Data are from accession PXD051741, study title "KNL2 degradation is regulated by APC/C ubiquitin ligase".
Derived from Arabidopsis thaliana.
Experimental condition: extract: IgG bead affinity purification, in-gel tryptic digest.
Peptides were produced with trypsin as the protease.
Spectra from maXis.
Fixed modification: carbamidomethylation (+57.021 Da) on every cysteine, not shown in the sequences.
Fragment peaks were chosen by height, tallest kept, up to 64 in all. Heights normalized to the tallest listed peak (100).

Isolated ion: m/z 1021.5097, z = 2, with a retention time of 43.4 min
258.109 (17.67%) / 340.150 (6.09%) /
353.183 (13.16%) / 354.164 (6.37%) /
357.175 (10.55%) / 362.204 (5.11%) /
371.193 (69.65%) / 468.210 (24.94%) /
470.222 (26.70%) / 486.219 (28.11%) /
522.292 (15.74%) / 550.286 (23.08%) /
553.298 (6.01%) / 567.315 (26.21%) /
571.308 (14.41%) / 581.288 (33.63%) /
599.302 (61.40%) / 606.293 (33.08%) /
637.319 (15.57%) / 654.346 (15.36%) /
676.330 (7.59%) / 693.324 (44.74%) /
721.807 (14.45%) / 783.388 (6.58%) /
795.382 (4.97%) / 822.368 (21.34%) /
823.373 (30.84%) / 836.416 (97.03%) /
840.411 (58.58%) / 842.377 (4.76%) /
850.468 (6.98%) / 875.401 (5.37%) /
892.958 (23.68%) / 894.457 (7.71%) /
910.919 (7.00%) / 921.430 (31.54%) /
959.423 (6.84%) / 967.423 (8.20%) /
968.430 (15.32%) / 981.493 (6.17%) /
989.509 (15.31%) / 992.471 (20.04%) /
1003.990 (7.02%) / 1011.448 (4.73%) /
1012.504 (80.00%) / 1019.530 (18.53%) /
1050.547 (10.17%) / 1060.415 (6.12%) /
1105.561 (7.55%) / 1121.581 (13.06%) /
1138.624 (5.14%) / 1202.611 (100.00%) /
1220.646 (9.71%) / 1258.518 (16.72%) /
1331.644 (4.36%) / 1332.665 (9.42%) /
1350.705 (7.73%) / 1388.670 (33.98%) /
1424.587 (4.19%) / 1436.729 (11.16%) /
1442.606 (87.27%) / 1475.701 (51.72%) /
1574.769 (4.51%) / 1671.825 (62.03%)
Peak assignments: {"362.204": "y3+", "606.293": "y5+", "693.324": "y6+", "822.368": "y7+", "921.430": "y8+", "992.471": "y9+", "1105.561": "y10+", "1202.611": "y11+", "1331.644": "y12+", "1388.670": "y13+", "1475.701": "y14+", "1574.769": "y15+", "1671.825": "y16+", "836.416": "y16++", "892.958": "y17++", "258.109": "b2+", "371.193": "b3+", "567.315": "b5+", "654.346": "b6+", "840.411": "b8+", "1050.547": "b10+", "1121.581": "b11+", "1220.646": "b12+", "1436.729": "b14+", "353.183": "b3-H2O+", "354.164": "b3-NH3+", "550.286": "b5-NH3+", "637.319": "b6-NH3+", "1332.665": "b13-NH3+", "989.509": "p-CH4SO++", "1012.504": "p-H2O++", "470.222": "int. PVSGE"}
First choice: QELPVSGEPLAVESPM[Oxidation]TNK [firm]
Modifications: oxidation on M16
Chemical formula: C87H144N22O32S
Calculated mass: 2041.0038 Da
Matched intensity: 66%
Bond coverage: 14 of 18
Measured neutral mass: 2041.005 Da
Order not shown by the fragments: Q1-E2, P15-M16, T17-K19
Looks chimeric with: EIDQLPSPTSSNHDLDADS, 2+, precursor 1020.95. Ions: b4+ 486.219, b5+ 599.302, b7+ 783.388, b9+ 981.493, y10+ 1060.415, y12+ 1258.518, y14+ 1442.606